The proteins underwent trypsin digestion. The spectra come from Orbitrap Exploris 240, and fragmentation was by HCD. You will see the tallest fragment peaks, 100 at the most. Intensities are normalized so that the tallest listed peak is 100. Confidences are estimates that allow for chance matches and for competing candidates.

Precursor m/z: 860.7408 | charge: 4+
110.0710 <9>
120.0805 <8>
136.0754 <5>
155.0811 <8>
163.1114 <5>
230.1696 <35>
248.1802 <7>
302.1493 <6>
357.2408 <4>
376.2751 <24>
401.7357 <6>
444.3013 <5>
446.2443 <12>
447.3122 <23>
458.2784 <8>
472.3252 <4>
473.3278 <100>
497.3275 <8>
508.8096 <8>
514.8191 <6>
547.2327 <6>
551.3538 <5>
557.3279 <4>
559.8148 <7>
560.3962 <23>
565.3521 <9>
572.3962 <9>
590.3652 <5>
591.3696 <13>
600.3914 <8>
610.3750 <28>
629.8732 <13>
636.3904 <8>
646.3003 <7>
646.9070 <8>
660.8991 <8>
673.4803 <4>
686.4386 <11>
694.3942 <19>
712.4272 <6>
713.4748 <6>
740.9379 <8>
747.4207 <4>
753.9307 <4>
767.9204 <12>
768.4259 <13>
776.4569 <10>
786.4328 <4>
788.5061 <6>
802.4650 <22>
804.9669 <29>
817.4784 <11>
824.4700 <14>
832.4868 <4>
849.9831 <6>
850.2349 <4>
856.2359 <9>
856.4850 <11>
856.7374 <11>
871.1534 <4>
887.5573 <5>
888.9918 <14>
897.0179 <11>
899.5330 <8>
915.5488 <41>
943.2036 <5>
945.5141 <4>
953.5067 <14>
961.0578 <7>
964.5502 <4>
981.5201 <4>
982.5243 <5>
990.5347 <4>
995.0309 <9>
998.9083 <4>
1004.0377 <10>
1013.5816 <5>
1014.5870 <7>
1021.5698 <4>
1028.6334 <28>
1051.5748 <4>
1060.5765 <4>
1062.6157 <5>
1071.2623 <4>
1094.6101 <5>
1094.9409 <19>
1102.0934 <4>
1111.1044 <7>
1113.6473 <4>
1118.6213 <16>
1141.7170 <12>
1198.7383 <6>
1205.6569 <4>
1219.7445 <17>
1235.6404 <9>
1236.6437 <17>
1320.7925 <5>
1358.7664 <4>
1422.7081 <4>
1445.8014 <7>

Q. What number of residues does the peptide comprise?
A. 21 residues in total.

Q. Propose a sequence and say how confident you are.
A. (tmt)-TDVNK(tmt)IEEFLEETLTPEK(tmt)YPK(tmt), probability 99%

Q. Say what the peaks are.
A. 376.2751 y1; 473.3278 y2; 636.3904 y3; 497.3275 y4²⁺; 1219.7445 y6; 610.3750 y6²⁺; 1320.7925 y7; 660.8991 y7²⁺; 832.4868 y10²⁺; 998.9083 y19³⁺; 446.2443 b2; 508.8096 b5²⁺; 565.3521 b6²⁺; 629.8732 b7²⁺; 694.3942 b8²⁺; 824.4700 b10²⁺; 888.9918 b11²⁺; 953.5067 b12²⁺; 1004.0377 b13²⁺; 1060.5765 b14²⁺; 1111.1044 b15²⁺; 995.0309 b13-H2O²⁺; 1051.5748 b14-H2O²⁺; 1102.0934 b15-H2O²⁺; 856.2359 precursor-H2O⁴⁺; 856.4850 precursor-NH3⁴⁺; 600.3914 int. K(tmt)IE; 747.4207 int. PEK(tmt)Y; 120.0805 imm. F; 136.0754 imm. Y; 230.1696 cleaved tag; 856.7374 precursor-NH3⁴⁺ isotope

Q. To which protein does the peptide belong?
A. Chloride intracellular channel protein 5 (Clic5, Q8BXK9), residues 83 to 103.

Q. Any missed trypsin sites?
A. 2 (after K5 and K18).

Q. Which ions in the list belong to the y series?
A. y1, y2, y3, y4, y6, y7, y10 and y19.

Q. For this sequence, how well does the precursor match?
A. Calculated m/z: 860.7400; error: +0.9 ppm.